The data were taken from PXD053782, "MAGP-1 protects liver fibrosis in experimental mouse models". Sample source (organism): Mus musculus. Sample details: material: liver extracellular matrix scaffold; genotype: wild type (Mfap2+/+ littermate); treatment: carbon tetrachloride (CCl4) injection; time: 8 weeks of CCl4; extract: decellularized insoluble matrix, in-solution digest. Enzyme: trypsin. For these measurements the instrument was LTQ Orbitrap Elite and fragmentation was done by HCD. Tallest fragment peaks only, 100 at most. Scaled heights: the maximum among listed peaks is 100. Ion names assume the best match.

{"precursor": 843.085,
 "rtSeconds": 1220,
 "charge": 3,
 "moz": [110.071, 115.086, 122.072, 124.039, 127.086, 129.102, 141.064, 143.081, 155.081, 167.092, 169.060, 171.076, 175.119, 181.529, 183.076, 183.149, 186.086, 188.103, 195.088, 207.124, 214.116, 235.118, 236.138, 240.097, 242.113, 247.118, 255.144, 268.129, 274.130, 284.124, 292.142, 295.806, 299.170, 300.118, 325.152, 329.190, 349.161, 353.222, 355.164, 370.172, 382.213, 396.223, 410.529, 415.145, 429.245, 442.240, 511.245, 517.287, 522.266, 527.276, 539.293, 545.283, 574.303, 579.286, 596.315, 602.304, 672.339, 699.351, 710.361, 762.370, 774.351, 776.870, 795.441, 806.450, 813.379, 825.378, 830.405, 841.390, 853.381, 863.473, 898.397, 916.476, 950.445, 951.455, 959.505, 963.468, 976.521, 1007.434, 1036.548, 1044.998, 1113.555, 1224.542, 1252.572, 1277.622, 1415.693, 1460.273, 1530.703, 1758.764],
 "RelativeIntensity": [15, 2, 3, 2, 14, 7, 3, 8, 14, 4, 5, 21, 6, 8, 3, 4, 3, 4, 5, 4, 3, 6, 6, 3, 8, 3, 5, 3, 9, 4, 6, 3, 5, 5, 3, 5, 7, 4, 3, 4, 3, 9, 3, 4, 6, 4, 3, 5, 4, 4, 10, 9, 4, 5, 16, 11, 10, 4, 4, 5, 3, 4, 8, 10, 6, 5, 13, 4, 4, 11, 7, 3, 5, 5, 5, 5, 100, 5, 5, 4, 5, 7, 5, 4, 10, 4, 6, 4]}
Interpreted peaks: y1 175.119; y3 329.190; y4 442.240; y5 539.293; y6 596.315; y8 806.450; y9 863.473; y10 976.521; y15 1415.693; y20 2+ 963.468; b2 155.081; b6 545.283; b7 602.304; b8 699.351; y2-NH3 255.144; y5-NH3 522.266; y6-NH3 579.286; b3-H2O 236.138; b6-H2O 527.276; a2 127.086; a6 517.287; int. P[+15.9949]G-CO 143.081; int. HG-CO 167.092; int. P[+15.9949]G 171.076; int. HG 195.088; int. PH-CO 207.124; int. PH 235.118; int. GPP[+15.9949] 268.129; int. GPH 292.142; int. P[+15.9949]GK 299.170; int. GPP[+15.9949]G 325.152; int. GPHG 349.161; int. PP[+15.9949]GK 396.223; H immonium 110.071
Peptide matches:
- GPVGPHGPP[+15.9949]GKDGTSGHP[+15.9949]GPIGPP[+15.9949]GPR (confidence 0.70)
Measured neutral mass: 2526.233 Da